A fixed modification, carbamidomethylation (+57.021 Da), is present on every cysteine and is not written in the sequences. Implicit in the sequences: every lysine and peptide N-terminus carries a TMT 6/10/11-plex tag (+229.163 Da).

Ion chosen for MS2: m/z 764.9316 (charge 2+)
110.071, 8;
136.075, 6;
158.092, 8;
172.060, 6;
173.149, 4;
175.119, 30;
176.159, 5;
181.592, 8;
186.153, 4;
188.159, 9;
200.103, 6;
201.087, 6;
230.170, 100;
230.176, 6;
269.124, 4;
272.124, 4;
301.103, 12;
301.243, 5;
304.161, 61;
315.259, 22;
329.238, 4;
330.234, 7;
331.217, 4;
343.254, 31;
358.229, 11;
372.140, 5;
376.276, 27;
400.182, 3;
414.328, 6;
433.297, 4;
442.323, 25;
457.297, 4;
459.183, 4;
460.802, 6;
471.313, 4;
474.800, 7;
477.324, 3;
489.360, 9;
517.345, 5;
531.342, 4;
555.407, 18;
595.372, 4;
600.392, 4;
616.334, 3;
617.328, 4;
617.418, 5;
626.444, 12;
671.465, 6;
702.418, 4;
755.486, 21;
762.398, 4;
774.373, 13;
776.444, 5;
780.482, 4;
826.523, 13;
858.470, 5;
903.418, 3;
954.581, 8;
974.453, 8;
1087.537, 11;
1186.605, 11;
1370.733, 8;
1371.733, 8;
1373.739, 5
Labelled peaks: y1-NH3 = 158.092, y1 = 175.119, int. AQ = 200.103, int. AE = 201.087, intact tag = 230.170, int. AEA = 272.124, y2 = 304.161, a1 = 315.259, b1 = 343.254, int. AEAQ = 400.182, a2 = 414.328, b2 = 442.323, y4-NH3 = 459.183, b3 = 555.407, b4 = 626.444, b5 = 755.486, y7 = 774.373, b6 = 826.523, y8 = 903.418, b7 = 954.581, y9 = 974.453, y10 = 1087.537, y11 = 1186.605
Proposed peptide: LVLAEAQVGDER [confident]
Chemical formula: C63[13C]4H114N17[15N]O22
Calculated mass: 1527.8460 Da
Intensity explained: 63%
Bonds covered: 9 of 11
Order taken from the database: V8-D10

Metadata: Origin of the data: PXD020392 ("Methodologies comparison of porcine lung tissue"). Organism of origin: Sus scrofa domesticus. The sample: material: lung tissue; tmt mix: control and hydrogen sulfide inhalation lung samples; fraction: fraction 4. The proteins had been digested by trypsin. Recorded with HCD fragmentation (instrument: Orbitrap Fusion Lumos).